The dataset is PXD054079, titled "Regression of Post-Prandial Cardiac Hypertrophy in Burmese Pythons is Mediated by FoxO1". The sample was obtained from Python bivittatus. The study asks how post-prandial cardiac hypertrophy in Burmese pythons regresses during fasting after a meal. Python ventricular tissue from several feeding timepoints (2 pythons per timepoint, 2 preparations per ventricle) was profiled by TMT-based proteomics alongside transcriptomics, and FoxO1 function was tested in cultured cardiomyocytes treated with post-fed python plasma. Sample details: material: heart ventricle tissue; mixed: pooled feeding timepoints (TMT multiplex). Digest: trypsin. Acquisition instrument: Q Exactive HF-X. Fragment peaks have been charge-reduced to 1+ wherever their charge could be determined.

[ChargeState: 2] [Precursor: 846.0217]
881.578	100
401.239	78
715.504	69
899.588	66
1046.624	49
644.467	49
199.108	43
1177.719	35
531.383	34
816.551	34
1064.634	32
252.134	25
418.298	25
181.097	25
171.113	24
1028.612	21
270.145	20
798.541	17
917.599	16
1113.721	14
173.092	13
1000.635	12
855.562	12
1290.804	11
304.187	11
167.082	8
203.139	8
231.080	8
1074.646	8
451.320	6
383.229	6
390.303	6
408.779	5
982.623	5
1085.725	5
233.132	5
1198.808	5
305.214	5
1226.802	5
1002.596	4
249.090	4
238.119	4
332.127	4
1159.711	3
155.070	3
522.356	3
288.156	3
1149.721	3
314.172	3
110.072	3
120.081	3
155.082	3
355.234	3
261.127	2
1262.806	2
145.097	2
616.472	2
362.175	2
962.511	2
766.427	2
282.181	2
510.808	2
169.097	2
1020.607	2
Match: (+304.21)-IIIATTM(+15.99)LIPTAL
Probability: 99%
Modified residues: a TMTpro tag on the N-terminus and oxidation on M7
Theoretical neutral mass: 1690.0275 Da
Intensity explained: 78%
Bond coverage: 11 of 12
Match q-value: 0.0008
Cleavage: one end was not made by the enzyme
Order not fixed by the main ion series: A12-L13
Fragment assignments:
  145.097 int AT-CO
  155.082 int AT-H2O
  171.113 int PT-CO
  173.092 int AT
  181.097 int PT-H2O
  199.108 int PT
  203.139 y2
  231.080 int TM(+15.99)-H2O
  233.132 int M(+15.99)L-CO
  249.090 int TM(+15.99)
  252.134 int PTA-H2O
  261.127 int M(+15.99)L
  270.145 int PTA
  304.187 y3
  305.214 whole tag
  362.175 int TM(+15.99)L
  383.229 y4-H2O
  390.303 a1
  401.239 y4
  418.298 b1
  531.383 b2
  616.472 a3
  644.467 b3
  715.504 b4
  798.541 b5-H2O
  816.551 b5
  899.588 b6-H2O
  917.599 b6
  1000.635 b7-CH4SO
  1046.624 b7-H2O
  1064.634 b7
  1113.721 b8-CH4SO
  1149.721 a8
  1159.711 b8-H2O
  1177.719 b8
  1226.802 b9-CH4SO
  1262.806 a9
  1290.804 b9